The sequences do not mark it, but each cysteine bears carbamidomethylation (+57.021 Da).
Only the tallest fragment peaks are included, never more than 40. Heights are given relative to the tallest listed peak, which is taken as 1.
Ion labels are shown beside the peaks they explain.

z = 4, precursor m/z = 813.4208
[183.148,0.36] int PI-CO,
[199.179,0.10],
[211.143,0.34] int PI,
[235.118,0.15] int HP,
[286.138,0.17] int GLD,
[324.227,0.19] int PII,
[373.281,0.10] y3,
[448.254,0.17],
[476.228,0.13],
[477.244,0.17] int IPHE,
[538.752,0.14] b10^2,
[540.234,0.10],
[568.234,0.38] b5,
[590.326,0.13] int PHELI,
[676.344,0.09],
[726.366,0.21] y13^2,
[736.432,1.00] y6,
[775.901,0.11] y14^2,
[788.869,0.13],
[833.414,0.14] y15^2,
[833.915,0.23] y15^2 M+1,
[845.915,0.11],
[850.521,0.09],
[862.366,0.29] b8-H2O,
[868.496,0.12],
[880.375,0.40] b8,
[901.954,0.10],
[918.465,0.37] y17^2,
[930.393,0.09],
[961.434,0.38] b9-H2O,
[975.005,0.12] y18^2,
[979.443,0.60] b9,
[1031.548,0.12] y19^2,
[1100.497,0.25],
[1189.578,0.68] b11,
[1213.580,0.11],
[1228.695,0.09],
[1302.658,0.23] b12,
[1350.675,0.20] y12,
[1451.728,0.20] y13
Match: DSEVHPNTVPIILGLDVTGSM[+31.9898]GHIPHELIK
Match probability: 0.35
Observed mass: 3249.654 Da

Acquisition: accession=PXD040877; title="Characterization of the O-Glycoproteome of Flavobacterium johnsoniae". Source species: Flavobacterium johnsoniae UW101. Conditions of this sample: strain: UW101; material: soluble fraction; extract: SDS-PAGE gel bands, trypsin digest. Digestion enzyme: trypsin. Instrument used: Orbitrap Fusion Lumos.